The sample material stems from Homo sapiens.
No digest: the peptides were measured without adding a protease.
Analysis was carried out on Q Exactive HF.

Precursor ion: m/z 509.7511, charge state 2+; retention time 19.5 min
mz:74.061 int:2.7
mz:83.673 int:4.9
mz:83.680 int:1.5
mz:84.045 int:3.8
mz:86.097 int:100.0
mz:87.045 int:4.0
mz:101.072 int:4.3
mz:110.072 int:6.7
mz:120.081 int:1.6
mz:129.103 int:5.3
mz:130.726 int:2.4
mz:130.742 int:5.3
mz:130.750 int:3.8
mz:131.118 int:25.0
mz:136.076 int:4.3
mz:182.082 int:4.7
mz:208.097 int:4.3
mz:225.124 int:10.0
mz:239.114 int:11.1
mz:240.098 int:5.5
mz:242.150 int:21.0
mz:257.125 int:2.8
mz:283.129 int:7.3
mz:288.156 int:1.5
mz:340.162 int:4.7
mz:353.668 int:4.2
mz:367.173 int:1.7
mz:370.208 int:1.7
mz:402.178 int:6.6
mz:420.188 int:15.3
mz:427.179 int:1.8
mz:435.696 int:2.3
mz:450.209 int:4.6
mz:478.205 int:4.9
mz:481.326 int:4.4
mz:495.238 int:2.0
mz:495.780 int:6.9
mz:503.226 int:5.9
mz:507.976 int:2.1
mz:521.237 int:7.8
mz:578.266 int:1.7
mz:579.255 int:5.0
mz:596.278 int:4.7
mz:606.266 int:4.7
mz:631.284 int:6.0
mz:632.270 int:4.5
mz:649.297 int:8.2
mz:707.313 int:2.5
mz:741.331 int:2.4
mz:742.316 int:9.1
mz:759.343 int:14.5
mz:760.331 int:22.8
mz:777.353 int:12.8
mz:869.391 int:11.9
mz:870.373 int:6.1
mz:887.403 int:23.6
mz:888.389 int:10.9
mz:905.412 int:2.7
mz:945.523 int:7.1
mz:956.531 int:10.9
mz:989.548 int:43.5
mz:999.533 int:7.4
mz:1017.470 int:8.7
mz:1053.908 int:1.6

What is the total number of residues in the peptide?
8 amino acid residues.

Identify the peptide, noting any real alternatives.
IQQQTHTY
Chance of being right: 99%

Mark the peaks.
86.097 (imm L/I); 887.403 (y7-H2O); 760.331 (y6-NH3); 242.150 (b2); 420.188 (y3); 759.343 (y6-H2O); 777.353 (y6); 239.114 (internal-TH); 888.389 (y7-NH3); 225.124 (b2-NH3); 649.297 (y5); 521.237 (y4); 283.129 (y2); 110.072 (imm H); 402.178 (y3-H2O); 631.284 (y5-H2O); 503.226 (y4-H2O); 182.082 (y1); 340.162 (internal-THT); 632.270 (y5-NH3); 136.076 (imm Y); 101.072 (imm Q); 84.045 (imm Q-NH3); 257.125 (internal-QQ); 74.061 (imm T); 905.412 (y7); 370.208 (b3); 367.173 (internal-QTH)

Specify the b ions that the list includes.
b2 and b3.

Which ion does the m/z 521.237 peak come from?
m/z 521.237 represents y4, namely the last 4 residues (THTY), charge 1+.